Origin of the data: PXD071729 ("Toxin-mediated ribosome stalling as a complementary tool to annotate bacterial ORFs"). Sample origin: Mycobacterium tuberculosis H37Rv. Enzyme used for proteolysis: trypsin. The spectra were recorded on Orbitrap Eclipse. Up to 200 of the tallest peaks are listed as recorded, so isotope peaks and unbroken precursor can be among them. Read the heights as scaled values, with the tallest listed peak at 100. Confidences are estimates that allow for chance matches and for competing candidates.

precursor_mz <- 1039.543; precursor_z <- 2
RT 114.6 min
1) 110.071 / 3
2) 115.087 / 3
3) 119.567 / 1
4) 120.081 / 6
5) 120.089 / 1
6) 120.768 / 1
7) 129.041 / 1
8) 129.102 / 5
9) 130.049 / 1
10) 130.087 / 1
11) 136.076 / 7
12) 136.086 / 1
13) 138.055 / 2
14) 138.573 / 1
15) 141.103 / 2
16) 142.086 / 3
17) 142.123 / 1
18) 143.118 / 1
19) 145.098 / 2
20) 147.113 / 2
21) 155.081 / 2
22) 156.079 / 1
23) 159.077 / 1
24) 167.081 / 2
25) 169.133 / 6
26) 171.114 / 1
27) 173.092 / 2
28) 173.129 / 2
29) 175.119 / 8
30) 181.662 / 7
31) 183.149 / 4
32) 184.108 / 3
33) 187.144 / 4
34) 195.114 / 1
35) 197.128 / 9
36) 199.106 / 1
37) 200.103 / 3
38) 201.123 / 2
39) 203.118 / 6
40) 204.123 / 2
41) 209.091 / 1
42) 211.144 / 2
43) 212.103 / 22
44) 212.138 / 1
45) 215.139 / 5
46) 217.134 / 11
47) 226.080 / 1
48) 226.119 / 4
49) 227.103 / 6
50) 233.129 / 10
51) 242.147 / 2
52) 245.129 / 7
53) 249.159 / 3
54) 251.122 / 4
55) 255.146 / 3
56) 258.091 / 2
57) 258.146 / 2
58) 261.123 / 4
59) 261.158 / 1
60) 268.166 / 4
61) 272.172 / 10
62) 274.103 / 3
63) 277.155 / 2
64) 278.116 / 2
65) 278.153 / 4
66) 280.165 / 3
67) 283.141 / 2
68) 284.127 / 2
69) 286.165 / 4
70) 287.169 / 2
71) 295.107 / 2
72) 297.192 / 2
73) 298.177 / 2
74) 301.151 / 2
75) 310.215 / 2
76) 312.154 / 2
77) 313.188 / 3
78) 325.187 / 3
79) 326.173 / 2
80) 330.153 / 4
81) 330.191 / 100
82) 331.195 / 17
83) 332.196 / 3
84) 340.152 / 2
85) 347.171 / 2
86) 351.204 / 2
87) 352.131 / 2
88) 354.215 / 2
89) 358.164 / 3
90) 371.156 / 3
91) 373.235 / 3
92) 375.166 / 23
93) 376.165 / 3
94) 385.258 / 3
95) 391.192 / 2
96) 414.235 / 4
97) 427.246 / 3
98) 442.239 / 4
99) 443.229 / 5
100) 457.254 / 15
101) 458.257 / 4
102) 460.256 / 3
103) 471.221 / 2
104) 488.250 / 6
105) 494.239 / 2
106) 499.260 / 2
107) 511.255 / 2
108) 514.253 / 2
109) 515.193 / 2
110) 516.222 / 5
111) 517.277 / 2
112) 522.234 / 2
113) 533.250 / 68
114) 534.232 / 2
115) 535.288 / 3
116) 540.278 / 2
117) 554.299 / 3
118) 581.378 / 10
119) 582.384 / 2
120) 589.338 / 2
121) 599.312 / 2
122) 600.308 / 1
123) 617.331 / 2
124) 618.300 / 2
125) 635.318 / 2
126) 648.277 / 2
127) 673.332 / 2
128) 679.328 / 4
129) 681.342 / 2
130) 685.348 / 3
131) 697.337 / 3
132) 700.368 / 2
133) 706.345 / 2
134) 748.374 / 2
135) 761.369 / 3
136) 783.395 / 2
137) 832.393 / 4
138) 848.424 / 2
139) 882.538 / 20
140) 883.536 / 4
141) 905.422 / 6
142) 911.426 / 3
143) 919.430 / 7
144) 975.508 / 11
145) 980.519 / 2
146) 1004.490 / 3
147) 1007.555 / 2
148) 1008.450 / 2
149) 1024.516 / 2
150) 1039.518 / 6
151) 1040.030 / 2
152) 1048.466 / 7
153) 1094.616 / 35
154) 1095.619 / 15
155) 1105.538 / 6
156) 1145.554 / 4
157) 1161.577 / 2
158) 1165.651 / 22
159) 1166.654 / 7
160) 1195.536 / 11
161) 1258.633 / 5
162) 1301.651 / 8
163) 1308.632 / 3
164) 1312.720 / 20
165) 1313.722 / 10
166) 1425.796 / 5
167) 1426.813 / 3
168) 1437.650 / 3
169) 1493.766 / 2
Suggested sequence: FMPNYLFAPDSTLPVIPR (confidence 0.99)
Mods: none
Monoisotopic mass: 2077.0707 Da
Cleavages seen: 10 of 17
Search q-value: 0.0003
Taxon: Mycobacterium tuberculosis
Stretches of unproven order: F1-P3, N4-Y5, P9-D10, S11-L13, P14-V15
Peak identities:
120.08,imm F
136.08,imm Y
175.12,y1
251.12,a2
255.15,y2-NH3
272.17,y2
332.20,int. LFA
358.16,b3-H2O
375.17,int. PNY
376.17,b3
385.26,y3
488.25,int. PNYL
581.38,y5
582.38,y5 13C
635.32,int. PNYLF
882.54,y8
883.54,y8 13C
980.52,y9-NH3
1094.62,y10
1095.62,y10 13C
1165.65,y11
1166.65,y11 13C
1312.72,y12
1313.72,y12 13C
1425.80,y13
Further peaks fit a co-eluting peptide: SGEPFPYPVTVGYMYIMK [z=2] - y1 147.11, b3 274.10, y2 278.15, b4 371.16, y4 554.30, y7 905.42, y8 1004.49, y9 1105.54, y11 1301.65